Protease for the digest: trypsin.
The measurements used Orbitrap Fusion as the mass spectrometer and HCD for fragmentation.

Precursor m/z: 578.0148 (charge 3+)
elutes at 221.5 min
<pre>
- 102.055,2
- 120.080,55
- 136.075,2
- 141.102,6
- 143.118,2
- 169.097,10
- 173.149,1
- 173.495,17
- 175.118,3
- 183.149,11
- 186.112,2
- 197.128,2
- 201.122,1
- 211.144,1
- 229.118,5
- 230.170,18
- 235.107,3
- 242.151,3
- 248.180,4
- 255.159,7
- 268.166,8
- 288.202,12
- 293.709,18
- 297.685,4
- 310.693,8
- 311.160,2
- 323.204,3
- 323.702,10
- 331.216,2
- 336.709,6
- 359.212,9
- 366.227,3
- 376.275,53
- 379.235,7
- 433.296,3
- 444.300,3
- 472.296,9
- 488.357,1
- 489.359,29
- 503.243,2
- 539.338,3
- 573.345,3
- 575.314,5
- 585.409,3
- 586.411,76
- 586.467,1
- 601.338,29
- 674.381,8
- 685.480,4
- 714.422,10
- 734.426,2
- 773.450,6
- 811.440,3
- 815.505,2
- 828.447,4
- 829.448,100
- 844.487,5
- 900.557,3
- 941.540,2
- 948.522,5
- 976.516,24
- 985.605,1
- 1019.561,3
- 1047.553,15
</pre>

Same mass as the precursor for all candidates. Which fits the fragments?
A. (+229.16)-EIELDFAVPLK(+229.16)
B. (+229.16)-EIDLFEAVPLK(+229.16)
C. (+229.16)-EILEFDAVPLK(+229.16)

Option A.

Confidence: confident, 99%
Labelled peaks: 102.06 E immonium, 120.08 F immonium, 183.15 internal PL-CO, 197.13 internal VP, 201.12 internal LD-CO, 211.14 internal PL, 229.12 internal LD, 230.17 tag ion, 268.17 internal AVP, 293.71 y3(2+), 331.22 a1, 359.21 b1, 376.28 y1, 444.30 a2, 472.30 b2, 489.36 y2, 573.35 a3, 586.41 y3, 601.34 b3, 685.48 y4, 714.42 b4, 811.44 b5-H2O, 829.45 b5, 948.52 a6, 976.52 b6, 1019.56 a7, 1047.55 b7